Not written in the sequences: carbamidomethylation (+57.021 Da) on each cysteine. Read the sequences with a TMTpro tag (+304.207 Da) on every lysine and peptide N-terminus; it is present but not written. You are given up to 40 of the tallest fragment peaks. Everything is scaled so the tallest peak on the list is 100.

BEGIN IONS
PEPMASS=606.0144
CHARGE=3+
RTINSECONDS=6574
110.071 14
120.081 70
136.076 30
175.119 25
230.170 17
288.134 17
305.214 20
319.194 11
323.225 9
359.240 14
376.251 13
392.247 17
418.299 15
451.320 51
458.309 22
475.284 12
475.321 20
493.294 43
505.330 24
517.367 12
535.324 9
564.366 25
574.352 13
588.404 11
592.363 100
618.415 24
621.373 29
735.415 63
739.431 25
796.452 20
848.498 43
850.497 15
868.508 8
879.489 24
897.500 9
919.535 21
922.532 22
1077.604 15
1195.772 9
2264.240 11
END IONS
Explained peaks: imm. F (120.08) | imm. Y (136.08) | y1+ (175.12) | intact tag (305.21) | y3+ (359.24) | b1+ (392.25) | y4+ (458.31) | b2-H2O+ (475.28) | b2+ (493.29) | a3+ (564.37) | b3-H2O+ (574.35) | b3+ (592.36) | y5+ (621.37) | y6+ (735.42) | b4+ (739.43) | b5+ (796.45) | y7+ (848.50) | b6-H2O+ (879.49) | b6+ (897.50) | y8+ (919.54) | y10+ (1077.60)
Best match: STVFGTALNYVALR
Certainty: 0.99
Modified residues: only the fixed ones
Elemental formula: C77[13C]7H135N19[15N]2O23
Calculated monoisotopic mass: 1815.0215 Da
Precursor error: -0.1 ppm
Protein match: Lanosterol synthase (Lss, Q8BLN5)
Location: 150-163
Taxon: Mus musculus
Observed mass: 1815.021 Da
Stretches of unproven order: A12-L13

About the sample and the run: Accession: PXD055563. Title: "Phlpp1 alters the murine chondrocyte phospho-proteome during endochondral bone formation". This one is from Mus musculus. The sample: material: chondrocytes; extract: total protein (unenriched); fraction: 07. The proteins were cleaved with trypsin. Mass spectrometer: Orbitrap Fusion Lumos.